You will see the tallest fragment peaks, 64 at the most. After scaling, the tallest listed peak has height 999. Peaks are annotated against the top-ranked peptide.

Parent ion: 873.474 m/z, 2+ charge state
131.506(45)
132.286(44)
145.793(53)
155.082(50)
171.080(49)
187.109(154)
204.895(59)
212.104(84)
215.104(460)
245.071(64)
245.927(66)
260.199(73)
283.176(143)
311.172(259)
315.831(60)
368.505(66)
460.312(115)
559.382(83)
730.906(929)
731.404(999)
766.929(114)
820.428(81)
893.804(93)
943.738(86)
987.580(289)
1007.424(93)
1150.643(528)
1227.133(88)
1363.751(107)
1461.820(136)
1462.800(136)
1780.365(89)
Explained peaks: 155.082 is int PG | 187.109 is a2 | 212.104 is int PGG | 215.104 is b2 | 260.199 is y2 | 311.172 is int PGGV | 460.312 is y4 | 559.382 is y5 | 730.906 is y14^2+ | 731.404 is y14^2+ iso1 | 987.580 is y9 | 1150.643 is y10 | 1363.751 is y13
ID: DVAPGGVYAEDIVSIIK [secure, 99%]
Mods: none | Molecular formula: C79H128N18O26 | Calculated monoisotopic mass: 1744.9247 Da | Matched intensity: 73% | Protein match: Interleukin-18 receptor accessory protein (IL18RAP, O95256) | Organism: Homo sapiens | Neutral mass: 1744.933 Da | Order not shown by the fragments: D1-V2, G5-V7, A9-I12, S14-I15, I16-K17

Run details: The analysed material came from Homo sapiens. Proteins were proteolysed with trypsin. Fragmentation by HCD.